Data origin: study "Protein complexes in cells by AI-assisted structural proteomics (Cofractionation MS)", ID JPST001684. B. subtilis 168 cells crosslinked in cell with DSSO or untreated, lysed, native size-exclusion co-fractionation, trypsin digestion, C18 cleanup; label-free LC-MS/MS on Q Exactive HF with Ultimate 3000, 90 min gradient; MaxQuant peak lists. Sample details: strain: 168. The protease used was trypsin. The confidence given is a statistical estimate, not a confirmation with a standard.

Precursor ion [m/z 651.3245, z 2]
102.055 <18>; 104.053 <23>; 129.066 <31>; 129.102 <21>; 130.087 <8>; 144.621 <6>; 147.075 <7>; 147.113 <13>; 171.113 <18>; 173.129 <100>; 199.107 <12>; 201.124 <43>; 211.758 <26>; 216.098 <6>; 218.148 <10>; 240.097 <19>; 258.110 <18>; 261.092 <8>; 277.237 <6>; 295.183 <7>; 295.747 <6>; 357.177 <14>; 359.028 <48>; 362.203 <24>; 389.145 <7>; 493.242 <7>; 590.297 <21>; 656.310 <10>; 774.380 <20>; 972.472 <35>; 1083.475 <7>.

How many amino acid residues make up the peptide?
Residues: 12.

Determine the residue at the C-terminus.
Lysine, K.

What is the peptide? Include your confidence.
* SIEPTPSPNTMK (0.99)

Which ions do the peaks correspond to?
147.11 y1 +K; 493.24 y4 +NTM; 590.30 y5 +P; 774.38 y7 +PS; 972.47 y9 +PT; 201.12 b2 +SI; 129.10 y1-H2O; 130.09 y1-NH3; 173.13 a2; 171.11 int(PT-CO); 199.11 int(PT); 216.10 int(NT); 102.06 immonium E; 104.05 immonium M

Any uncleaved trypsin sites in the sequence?
Missed cleavages: none.

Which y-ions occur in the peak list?
y1, y4, y5, y7 and y9.

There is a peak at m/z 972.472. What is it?
The annotation at m/z 972.472 is y9, which stands for the last 9 residues (PTPSPNTMK), charge 1+.